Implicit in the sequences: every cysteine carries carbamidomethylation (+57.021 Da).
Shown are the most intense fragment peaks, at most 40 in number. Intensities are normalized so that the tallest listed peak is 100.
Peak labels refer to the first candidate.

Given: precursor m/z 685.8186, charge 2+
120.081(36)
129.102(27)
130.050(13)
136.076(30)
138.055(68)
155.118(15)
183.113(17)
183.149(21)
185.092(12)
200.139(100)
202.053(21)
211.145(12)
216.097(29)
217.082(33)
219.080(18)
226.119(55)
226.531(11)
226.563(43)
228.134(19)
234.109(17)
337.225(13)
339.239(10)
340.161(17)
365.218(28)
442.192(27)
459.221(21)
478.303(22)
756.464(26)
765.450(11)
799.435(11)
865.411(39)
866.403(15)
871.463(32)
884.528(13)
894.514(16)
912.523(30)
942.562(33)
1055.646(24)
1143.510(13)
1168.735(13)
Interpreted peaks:
  120.08 imm F
  129.10 y1-H2O
  136.08 imm Y
  200.14 a2
  228.13 b2
  865.41 y7
  1143.51 y9
Assignment: NIYDPMDFIDK - about even
Observed mass: 1369.623 Da

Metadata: The biological source of the sample is Fervidobacterium pennivorans DSM 9078. Conditions of this sample: strain: DSM 9078; genome: CP003260. Proteolysis was carried out with trypsin. Data acquired on Orbitrap Exploris 480.